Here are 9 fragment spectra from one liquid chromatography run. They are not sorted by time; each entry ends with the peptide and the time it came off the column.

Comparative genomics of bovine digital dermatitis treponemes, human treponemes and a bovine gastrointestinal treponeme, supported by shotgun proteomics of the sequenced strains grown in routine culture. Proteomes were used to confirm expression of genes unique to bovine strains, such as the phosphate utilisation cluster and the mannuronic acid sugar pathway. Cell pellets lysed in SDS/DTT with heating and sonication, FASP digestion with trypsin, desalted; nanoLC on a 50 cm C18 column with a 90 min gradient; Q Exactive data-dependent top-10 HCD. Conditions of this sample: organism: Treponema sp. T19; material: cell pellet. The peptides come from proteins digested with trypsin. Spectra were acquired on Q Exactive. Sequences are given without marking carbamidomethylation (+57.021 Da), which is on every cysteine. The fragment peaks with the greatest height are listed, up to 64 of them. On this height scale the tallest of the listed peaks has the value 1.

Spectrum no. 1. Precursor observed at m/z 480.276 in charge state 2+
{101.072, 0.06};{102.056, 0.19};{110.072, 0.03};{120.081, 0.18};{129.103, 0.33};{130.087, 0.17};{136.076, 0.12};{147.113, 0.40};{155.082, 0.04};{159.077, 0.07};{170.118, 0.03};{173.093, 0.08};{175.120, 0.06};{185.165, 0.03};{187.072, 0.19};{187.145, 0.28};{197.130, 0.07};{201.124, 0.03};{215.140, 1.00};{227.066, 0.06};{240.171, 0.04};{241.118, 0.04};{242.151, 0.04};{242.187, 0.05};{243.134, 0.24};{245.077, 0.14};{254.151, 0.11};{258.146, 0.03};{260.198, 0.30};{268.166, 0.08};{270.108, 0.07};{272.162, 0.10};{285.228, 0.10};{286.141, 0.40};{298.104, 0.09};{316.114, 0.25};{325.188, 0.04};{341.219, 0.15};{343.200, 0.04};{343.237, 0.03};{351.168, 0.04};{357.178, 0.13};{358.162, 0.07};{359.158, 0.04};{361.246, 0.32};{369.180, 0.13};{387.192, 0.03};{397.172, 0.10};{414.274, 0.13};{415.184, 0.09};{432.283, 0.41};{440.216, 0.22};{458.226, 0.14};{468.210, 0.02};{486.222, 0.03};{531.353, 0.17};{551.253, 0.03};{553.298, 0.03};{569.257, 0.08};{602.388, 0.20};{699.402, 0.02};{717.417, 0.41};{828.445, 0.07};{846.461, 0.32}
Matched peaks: imm. E (102.056), y1-H2O (129.103), y1-NH3 (130.087), y1 (147.113), internal AT-H2O (155.082), internal DA-CO (159.077), internal AT (173.093), internal DA (187.072), a2 (215.140), internal ED-H2O (227.066), internal AVA (242.151), y2-H2O (242.187), b2 (243.134), internal ED (245.077), internal VAT-H2O (254.151), y2 (260.198), internal VAT (272.162), internal DAV (286.141), internal EDA-H2O (298.104), internal EDA (316.114), internal AVAT (343.200), y3-H2O (343.237), internal DAVA (357.178), b3 (358.162), y3 (361.246), y4-H2O (414.274), internal EDAV (415.184), y4 (432.283), y5 (531.353), y6 (602.388), y7-H2O (699.402), y7 (717.417), y8-H2O (828.445), y8 (846.461)
Possible sequences:
- IEDAVATLK - almost certain
Elution time: 34.5 minutes

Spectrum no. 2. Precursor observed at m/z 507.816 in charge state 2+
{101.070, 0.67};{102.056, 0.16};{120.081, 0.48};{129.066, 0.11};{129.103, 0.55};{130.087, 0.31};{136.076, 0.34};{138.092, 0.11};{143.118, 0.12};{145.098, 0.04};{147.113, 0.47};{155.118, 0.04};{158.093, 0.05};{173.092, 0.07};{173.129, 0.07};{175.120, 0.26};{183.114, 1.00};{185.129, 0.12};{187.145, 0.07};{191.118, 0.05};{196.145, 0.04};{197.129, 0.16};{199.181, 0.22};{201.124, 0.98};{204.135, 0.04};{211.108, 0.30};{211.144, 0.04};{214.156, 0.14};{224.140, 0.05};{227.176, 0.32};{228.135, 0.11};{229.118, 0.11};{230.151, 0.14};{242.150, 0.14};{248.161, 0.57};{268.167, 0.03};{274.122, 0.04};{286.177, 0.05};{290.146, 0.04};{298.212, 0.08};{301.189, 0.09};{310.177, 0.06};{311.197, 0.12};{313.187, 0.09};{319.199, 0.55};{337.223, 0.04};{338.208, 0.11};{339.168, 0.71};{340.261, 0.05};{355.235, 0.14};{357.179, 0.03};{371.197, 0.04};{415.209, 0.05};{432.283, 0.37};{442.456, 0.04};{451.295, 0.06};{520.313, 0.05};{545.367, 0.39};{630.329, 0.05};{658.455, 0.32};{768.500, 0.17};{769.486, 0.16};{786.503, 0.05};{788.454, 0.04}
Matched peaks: imm. Q (101.070), a1 (102.056), y1-H2O (129.103), y1-NH3 (130.087), internal AT-CO (145.098), y1 (147.113), internal AT (173.092), internal LA (185.129), internal LL-CO (199.181), a2 (201.124), b2-H2O (211.108), internal QL-CO (214.156), internal LL (227.176), internal VQ (228.135), b2 (229.118), y2-H2O (230.151), internal QL (242.150), y2 (248.161), internal LAT-H2O (268.167), internal LAT (286.177), internal LLA (298.212), y3-H2O (301.189), y3 (319.199), b3-H2O (339.168), internal LLL (340.261), internal QLL (355.235), b3 (357.179), y4 (432.283), y5 (545.367), y6 (658.455), y7-H2O (768.500), y7-NH3 (769.486), y7 (786.503)
Possible sequences:
- EVQLLLATK - almost certain
Elution time: 48.1 minutes

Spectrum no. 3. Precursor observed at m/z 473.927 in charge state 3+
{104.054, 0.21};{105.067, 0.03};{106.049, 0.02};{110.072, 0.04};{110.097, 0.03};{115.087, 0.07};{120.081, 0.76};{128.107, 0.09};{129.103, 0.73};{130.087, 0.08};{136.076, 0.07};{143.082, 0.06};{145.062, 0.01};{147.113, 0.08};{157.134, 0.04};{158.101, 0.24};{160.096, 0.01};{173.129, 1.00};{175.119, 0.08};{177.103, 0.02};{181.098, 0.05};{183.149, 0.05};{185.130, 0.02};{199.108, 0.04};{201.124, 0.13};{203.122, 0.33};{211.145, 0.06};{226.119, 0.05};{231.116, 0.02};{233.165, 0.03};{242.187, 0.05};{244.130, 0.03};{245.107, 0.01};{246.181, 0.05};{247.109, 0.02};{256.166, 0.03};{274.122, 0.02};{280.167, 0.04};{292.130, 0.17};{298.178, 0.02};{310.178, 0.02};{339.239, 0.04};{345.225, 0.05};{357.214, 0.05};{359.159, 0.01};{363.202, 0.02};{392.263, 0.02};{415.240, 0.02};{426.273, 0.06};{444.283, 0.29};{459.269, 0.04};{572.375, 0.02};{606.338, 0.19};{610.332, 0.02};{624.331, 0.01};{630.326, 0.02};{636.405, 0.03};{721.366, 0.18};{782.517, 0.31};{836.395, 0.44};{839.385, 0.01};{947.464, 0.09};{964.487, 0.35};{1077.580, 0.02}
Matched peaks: internal AA-CO (115.087), imm. F (120.081), internal AA (143.082), internal IA-CO (157.134), a2 (173.129), y1 (175.119), internal IA (185.130), b2 (201.124), internal LK (242.187), internal KD (244.130), internal IAA (256.166), y3 (345.225), internal LKD (357.214), internal KDD (359.159), y4 (459.269), y5 (606.338), y11^2 (610.332), y6 (721.366), y7 (836.395), y8-NH3 (947.464), y8 (964.487), y9 (1077.580)
Possible sequences:
- SIAALKDDFNGLR - almost certain
Elution time: 84.5 minutes

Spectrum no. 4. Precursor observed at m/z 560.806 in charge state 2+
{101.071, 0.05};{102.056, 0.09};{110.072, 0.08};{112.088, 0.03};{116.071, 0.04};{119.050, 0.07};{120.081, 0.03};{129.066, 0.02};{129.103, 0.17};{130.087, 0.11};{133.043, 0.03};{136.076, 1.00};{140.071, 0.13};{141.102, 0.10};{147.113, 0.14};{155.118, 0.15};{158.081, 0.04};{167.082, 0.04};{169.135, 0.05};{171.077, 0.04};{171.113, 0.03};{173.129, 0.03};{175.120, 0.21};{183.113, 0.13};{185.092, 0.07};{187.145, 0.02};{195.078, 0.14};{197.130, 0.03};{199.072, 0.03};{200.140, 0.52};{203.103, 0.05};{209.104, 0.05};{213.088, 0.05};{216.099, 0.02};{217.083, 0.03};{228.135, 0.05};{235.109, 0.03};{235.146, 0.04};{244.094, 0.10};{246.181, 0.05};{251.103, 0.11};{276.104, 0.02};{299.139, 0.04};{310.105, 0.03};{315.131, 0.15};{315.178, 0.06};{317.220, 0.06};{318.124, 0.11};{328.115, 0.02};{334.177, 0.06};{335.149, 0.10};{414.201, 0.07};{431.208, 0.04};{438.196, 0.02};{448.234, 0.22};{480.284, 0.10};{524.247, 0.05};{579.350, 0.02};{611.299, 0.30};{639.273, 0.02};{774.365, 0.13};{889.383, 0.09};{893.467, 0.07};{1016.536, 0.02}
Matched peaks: imm. E (102.056), y1-H2O (129.103), y1-NH3 (130.087), imm. Y (136.076), y1 (147.113), a2 (200.140), b2 (228.135), y2 (246.181), internal NEA (315.131), y3 (317.220), internal AVY (334.177), internal NEAV (414.201), y4 (480.284), b5-H2O (524.247), y5 (579.350), y8 (893.467)
Possible sequences:
- NINEAVYAVK - almost certain
Probably mixed in: ETDYYLCR (2+), giving y1 (175.120), y2 (335.149), y3 (448.234), y4 (611.299), y5 (774.365), y6 (889.383)
Elution time: 37.0 minutes

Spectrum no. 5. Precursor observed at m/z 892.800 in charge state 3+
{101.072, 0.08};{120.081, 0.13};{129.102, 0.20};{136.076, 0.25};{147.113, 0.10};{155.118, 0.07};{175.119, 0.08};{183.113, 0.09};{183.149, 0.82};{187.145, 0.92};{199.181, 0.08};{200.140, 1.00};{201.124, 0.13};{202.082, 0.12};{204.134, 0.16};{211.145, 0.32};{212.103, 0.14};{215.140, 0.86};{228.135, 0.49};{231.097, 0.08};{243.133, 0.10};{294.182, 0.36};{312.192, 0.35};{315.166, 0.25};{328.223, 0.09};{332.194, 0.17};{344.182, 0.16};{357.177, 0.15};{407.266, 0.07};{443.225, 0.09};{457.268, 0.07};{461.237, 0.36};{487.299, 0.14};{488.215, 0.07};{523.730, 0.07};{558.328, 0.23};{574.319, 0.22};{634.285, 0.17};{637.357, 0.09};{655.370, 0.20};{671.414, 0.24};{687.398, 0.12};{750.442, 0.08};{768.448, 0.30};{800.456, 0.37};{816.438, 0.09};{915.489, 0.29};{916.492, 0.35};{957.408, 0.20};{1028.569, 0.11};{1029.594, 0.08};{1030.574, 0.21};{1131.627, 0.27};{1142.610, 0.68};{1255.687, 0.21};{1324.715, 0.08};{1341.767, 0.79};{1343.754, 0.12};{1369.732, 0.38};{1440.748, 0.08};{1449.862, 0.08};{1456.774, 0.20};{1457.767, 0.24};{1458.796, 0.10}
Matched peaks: imm. Q (101.072), y1-H2O (129.102), imm. Y (136.076), y1 (147.113), a2 (200.140), y2 (204.134), b2 (228.135), internal PIT-H2O (294.182), internal PIT (312.192), y3-NH3 (315.166), y3 (332.194), internal LTE (344.182), b3 (357.177), y4-H2O (443.225), internal LTEL (457.268), y4 (461.237), y5 (574.319), b5 (634.285), internal PITLTE (655.370), y6 (687.398), y7 (816.438), y9 (1030.574), y10 (1131.627), y12 (1341.767)
Possible sequences:
- NIENYGNTSAASIPITLTELIEQGK - almost certain
Probably mixed in: TLLSNLNLDELAAQLR (2+), giving y1 (175.119), b2 (215.140), b3 (328.223), y4 (487.299), y8 (915.489), y9 (1028.569), y10 (1142.610), y13 (1456.774)
Elution time: 92.8 minutes

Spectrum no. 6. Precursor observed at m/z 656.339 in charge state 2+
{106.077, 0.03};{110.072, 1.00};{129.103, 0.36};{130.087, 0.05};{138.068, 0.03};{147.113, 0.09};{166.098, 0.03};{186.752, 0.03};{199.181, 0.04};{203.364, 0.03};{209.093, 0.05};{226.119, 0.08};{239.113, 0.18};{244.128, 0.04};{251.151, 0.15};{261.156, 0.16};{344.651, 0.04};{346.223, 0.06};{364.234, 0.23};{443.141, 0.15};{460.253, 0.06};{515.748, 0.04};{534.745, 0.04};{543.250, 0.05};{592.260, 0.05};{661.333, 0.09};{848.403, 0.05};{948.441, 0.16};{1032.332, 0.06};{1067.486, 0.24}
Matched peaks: imm. H (110.072), y1-H2O (129.103), y1-NH3 (130.087), y1 (147.113), a2 (199.181), internal HT (239.113), y2-NH3 (244.128), internal LH (251.151), y2 (261.156), b3-H2O (346.223), b3 (364.234), y4 (460.253), y10-NH3^2 (534.745), y10^2 (543.250), y6 (661.333), y9 (948.441), y10-H2O (1067.486)
Possible sequences:
- ILHTADSNAQNK - almost certain
Elution time: 16.0 minutes

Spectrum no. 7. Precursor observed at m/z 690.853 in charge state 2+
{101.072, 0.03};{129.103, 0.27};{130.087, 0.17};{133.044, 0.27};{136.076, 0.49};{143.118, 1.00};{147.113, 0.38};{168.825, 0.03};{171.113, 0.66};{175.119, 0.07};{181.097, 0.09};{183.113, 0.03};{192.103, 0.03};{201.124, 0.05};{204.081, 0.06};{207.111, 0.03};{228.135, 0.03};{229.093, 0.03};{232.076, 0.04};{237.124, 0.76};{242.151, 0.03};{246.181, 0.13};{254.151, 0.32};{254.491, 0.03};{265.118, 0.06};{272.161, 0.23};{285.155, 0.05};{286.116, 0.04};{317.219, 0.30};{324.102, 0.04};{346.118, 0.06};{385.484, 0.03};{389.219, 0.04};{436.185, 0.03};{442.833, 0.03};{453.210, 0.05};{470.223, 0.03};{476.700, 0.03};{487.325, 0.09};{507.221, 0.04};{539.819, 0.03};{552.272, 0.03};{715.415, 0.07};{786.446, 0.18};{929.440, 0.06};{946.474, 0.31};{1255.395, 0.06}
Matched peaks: y1-H2O (129.103), y1-NH3 (130.087), imm. C(cam) (133.044), imm. Y (136.076), a2 (143.118), y1 (147.113), b2 (171.113), internal VT-H2O (183.113), internal VT (201.124), internal CA-CO (204.081), internal NN (229.093), internal CA (232.076), internal TY-CO (237.124), internal GIA (242.151), y2 (246.181), b3-H2O (254.151), internal TY (265.118), b3 (272.161), internal NGI (285.155), internal NNG (286.116), y3 (317.219), internal YC (324.102), internal CAN (346.118), y5 (487.325), y7 (715.415), y8 (786.446), y9-NH3 (929.440), y9 (946.474)
Possible sequences:
- AVTYCANNGIAVK - almost certain
Elution time: 34.9 minutes

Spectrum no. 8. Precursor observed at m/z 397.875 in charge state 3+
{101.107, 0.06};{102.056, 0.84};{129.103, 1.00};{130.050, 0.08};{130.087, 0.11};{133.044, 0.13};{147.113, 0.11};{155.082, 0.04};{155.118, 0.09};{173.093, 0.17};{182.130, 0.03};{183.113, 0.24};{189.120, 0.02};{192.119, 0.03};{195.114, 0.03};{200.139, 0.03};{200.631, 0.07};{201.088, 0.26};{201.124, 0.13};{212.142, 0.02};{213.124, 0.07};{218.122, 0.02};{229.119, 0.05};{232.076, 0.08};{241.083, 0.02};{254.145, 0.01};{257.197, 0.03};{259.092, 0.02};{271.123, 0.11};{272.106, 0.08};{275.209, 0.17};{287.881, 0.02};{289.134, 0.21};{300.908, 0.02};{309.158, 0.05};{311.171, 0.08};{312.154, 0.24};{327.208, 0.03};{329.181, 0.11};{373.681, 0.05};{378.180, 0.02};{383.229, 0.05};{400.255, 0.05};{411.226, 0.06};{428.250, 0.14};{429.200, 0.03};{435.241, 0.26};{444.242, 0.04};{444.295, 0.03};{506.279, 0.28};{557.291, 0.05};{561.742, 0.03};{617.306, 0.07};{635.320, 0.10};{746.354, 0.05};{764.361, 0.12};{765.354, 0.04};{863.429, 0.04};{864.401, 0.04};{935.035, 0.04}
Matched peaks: a1 (101.107), imm. E (102.056), y1-H2O (129.103), y1-NH3 (130.087), imm. C(cam) (133.044), y1 (147.113), b2-H2O (182.130), b2-NH3 (183.113), b2 (200.139), y3^2 (218.122), y2-H2O (257.197), y2 (275.209), y5-H2O^2 (309.158), b3-H2O (311.171), b3-NH3 (312.154), b3 (329.181), y6-H2O^2 (373.681), a4 (400.255), b4-NH3 (411.226), b4 (428.250), internal AEVE (429.200), y3 (435.241), y4 (506.279), b5 (557.291), y5-H2O (617.306), y5 (635.320), y6-H2O (746.354), y6 (764.361), y7 (863.429)
Possible sequences:
- KAEVEEACKK - almost certain
Elution time: 12.4 minutes

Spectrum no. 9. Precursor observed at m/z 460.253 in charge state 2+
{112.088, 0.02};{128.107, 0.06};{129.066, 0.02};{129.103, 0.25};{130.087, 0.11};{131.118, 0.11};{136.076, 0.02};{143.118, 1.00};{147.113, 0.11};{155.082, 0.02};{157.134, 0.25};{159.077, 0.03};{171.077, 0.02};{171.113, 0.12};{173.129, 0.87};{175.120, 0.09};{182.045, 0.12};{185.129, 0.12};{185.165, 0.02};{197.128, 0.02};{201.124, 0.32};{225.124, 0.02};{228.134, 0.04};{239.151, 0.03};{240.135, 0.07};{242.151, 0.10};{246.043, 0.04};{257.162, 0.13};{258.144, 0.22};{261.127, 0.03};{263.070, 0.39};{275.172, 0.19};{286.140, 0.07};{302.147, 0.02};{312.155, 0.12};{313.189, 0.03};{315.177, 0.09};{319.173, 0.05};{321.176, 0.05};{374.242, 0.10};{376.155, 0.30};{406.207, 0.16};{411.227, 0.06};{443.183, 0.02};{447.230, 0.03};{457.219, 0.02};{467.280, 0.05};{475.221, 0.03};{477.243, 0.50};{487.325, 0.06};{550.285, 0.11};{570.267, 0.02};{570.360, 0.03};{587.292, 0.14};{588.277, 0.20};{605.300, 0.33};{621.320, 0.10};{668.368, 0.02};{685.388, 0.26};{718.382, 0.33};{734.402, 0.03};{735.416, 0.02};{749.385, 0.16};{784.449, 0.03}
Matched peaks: y1-H2O (129.103), y1-NH3 (130.087), a2 (143.118), y1 (147.113), b2 (171.113), y2-H2O (257.162), a3 (258.144), y2 (275.172), b3 (286.140), y3 (374.242), internal DM[Oxidation]L (376.155), internal VDM[Oxidation]L (475.221), y4 (487.325), y5-CH4SO (570.360), y6 (749.385)
Possible sequences:
- AVDM[Oxidation]LVQK - almost certain
Probably mixed in: ALLASAASSK (2+), giving b2 (185.129), y3 (321.176), y6 (550.285), y7 (621.320), b8 (685.388), y8 (734.402)
Elution time: 26.6 minutes